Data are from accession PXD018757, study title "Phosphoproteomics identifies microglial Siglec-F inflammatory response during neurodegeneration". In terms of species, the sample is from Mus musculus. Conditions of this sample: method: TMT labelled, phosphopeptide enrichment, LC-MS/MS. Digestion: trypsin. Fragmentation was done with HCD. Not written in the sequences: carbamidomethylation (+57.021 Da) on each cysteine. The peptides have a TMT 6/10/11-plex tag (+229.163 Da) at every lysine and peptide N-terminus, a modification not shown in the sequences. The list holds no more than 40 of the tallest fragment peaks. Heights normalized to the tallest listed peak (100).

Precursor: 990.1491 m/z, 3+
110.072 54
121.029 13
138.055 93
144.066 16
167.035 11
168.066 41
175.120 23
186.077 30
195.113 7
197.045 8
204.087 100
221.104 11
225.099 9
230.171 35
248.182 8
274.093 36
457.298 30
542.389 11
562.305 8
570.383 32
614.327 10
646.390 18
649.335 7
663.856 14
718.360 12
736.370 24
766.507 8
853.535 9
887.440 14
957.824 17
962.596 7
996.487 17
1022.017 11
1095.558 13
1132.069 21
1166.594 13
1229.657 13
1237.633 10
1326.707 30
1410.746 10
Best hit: GSTSSSPYVAASHT[+79.9663]PPINGSDSILGTR, 70%; or GSTSSSPYVAAS[+79.9663]HTPPINGSDSILGTR, 20%
Organism: Mus musculus
Fragment annotation, assuming the first: 110.072 H immonium; 175.120 y1; 230.171 tag ion; 562.305 b4; 646.390 y6; 649.335 b5; 663.856 y13++; 718.360 b6-H2O; 736.370 b6; 996.487 b8; 1095.558 b9; 1166.594 b10; 1229.657 y12; 1237.633 b11; 1326.707 y13